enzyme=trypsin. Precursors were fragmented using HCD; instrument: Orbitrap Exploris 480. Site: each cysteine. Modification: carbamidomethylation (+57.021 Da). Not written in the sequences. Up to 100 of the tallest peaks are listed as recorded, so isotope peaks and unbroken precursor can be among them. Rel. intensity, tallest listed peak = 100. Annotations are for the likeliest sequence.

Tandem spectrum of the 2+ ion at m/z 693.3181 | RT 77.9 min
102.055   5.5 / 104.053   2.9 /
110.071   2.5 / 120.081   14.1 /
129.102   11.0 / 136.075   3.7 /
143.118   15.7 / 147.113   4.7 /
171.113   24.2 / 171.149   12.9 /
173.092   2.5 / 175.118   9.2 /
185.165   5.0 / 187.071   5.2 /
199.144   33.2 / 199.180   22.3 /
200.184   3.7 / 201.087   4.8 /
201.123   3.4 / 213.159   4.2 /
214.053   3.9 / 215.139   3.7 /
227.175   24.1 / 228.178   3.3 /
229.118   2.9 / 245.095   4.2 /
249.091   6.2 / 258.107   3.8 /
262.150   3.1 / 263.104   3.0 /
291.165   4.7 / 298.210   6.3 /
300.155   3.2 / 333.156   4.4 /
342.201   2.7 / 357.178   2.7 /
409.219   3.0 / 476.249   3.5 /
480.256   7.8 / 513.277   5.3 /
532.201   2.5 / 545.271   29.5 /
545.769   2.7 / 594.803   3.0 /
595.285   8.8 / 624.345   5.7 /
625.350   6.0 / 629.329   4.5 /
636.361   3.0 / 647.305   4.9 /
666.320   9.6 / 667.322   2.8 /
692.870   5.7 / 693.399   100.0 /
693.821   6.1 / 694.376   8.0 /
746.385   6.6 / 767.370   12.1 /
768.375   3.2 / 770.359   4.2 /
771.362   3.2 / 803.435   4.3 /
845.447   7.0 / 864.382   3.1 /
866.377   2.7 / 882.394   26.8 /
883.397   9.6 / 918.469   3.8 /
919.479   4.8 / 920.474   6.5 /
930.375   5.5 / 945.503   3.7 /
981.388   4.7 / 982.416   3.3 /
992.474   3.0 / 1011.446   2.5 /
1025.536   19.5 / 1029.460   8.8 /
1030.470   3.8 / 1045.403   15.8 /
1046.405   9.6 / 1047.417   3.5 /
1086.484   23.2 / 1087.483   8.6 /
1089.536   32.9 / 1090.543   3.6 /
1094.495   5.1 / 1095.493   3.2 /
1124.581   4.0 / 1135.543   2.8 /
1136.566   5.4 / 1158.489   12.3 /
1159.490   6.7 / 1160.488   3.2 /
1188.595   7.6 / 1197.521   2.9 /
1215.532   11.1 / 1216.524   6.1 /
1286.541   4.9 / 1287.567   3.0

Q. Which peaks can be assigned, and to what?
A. 175.118 y1 +R | 262.150 y2 +S | 409.219 y3 +F | 480.256 y4 +A | 595.285 y5 +D | 666.320 y6 +A | 767.370 y7 +T | 882.394 y8 +D | 1029.460 y9 +F | 1086.484 y10 +G | 1215.532 y11 +E | 171.113 b2 +VA | 300.155 b3 +E | 357.178 b4 +G | 864.382 y8-H2O | 1011.446 y9-H2O | 1197.521 y11-H2O | 143.118 a2 | 258.107 int AEG | 102.055 immonium E | 120.081 immonium F | 667.322 y6 iso1 | 768.375 y7 iso1 | 883.397 y8 iso1 | 1030.470 y9 iso1 | 1087.483 y10 iso1

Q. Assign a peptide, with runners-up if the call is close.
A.
* VAEGFDTADAFSR - high

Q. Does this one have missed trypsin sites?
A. None present.